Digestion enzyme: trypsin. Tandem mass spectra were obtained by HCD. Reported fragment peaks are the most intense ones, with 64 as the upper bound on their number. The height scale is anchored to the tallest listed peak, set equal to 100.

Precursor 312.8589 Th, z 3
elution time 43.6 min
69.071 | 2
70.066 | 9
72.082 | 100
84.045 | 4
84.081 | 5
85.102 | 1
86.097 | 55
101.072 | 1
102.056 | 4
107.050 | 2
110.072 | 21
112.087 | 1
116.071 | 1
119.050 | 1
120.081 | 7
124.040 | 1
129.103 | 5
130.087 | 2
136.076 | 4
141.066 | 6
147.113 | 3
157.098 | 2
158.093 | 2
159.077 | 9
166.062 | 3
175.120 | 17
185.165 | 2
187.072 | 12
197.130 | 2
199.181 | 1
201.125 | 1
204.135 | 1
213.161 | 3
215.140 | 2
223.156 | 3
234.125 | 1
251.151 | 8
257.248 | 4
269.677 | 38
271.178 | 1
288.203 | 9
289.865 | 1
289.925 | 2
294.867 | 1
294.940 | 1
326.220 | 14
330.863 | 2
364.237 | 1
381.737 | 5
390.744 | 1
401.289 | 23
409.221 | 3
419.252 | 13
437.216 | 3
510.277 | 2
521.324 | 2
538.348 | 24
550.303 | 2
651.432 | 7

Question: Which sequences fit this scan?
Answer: VGEIHLLR
How sure: confident
Close rivals: nothing close

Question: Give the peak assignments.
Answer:
immonium V 72.082
immonium E-H2O 84.045
immonium L/I 86.097
immonium E 102.056
immonium H 110.072
immonium R-NH3 112.087
a2 129.103
b2 157.098
y1-NH3 158.093
GE-CO internal 159.077
y1 175.120
GE internal 187.072
IH-CO internal 223.156
IH internal 251.151
y4++ 269.677
y2-NH3 271.178
y2 288.203
y5++ 326.220
IHL internal 364.237
y6++ 390.744
y3 401.289
y7++ 419.252
GEIH internal 437.216
y4-NH3 521.324
y4 538.348
y5 651.432

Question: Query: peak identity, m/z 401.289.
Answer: m/z 401.289: y3, the last 3 residues (LLR), charge 1+.